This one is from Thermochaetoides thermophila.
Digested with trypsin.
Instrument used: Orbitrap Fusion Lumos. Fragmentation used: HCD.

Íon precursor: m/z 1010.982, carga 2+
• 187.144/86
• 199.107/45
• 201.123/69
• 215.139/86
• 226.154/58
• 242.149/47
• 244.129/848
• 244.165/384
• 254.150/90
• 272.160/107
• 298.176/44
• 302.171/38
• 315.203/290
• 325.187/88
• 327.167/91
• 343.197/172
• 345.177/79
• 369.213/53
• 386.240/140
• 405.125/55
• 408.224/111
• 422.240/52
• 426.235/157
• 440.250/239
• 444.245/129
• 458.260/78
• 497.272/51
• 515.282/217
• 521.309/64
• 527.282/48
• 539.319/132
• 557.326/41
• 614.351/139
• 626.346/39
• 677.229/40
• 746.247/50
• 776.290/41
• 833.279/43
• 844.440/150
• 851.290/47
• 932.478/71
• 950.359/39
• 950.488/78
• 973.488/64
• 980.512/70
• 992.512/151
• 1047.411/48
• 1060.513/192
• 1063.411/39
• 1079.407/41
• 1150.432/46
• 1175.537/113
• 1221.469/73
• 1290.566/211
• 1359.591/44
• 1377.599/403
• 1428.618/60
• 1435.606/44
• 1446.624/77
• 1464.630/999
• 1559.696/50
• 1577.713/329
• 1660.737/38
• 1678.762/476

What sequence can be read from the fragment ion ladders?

Precursor at m/z 1010.982 and 2+, hence neutral mass 2019.949 Da.

y ions read from the C-terminal end; the starting point is water plus a proton (19.018):
y2 244.165: +225.147 = a gap, perhaps K + P
y3 315.203: +71.038 = A
y4 386.240: +71.037 = A
y5 515.282: +129.042 = E
y6 614.351: +99.069 = V
y8 844.440: +230.089 = a gap, perhaps E + T, or M + V
y9 973.488: +129.048 = E
y10 1060.513: +87.025 = S
y11 1175.537: +115.024 = D
y12 1290.566: +115.029 = D
y13 1377.599: +87.033 = S
y14 1464.630: +87.031 = S
y15 1577.713: +113.083 = L/I
y16 1678.762: +101.049 = T
MH+ exceeds the last y ion by 342.19, corresponding to a gap, perhaps R + W

b series, reading in from the N-terminus, initial value a proton (1.007):
b 244.129: +243.122 = a gap, perhaps D + K, or R + S
b 343.197: +99.068 = V
b 444.245: +101.048 = T
b 557.326: +113.081 = L/I

From these steps alone: [243.122 Da]VTLSSDDSE[230.089 Da]VEAA[225.147 Da]. L is written for L/I.

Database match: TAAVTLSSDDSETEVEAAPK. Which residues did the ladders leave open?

The gap of 243.122 is TAA, calculated 243.122.
The gap of 230.089 is TE, calculated 230.090.
The gap of 225.147 is PK, calculated 225.148.
Calculated mass 2019.948 Da; observed 2019.949 Da.

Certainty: secure, 99%
Ions assigned:
| m/z | ion |
|---|---|
| 187.144 | int TL-CO |
| 201.123 | int VT |
| 215.139 | int TL |
| 226.154 | y2-H2O |
| 242.149 | int AAV |
| 244.129 | b3 |
| 244.165 | y2 |
| 254.150 | int AVT-H2O |
| 272.160 | int AVT |
| 298.176 | y3-NH3 |
| 302.171 | int TLS |
| 315.203 | y3 |
| 325.187 | b4-H2O |
| 343.197 | b4 |
| 369.213 | y4-NH3 |
| 386.240 | y4 |
| 405.125 | int SSDD |
| 426.235 | b5-H2O |
| 444.245 | b5 |
| 497.272 | y5-H2O |
| 515.282 | y5 |
| 539.319 | b6-H2O |
| 557.326 | b6 |
| 614.351 | y6 |
| 626.346 | b7-H2O |
| 844.440 | y8 |
| 973.488 | y9 |
| 1060.513 | y10 |
| 1175.537 | y11 |
| 1290.566 | y12 |
| 1359.591 | y13-H2O |
| 1377.599 | y13 |
| 1446.624 | y14-H2O |
| 1464.630 | y14 |
| 1559.696 | y15-H2O |
| 1577.713 | y15 |
| 1678.762 | y16 |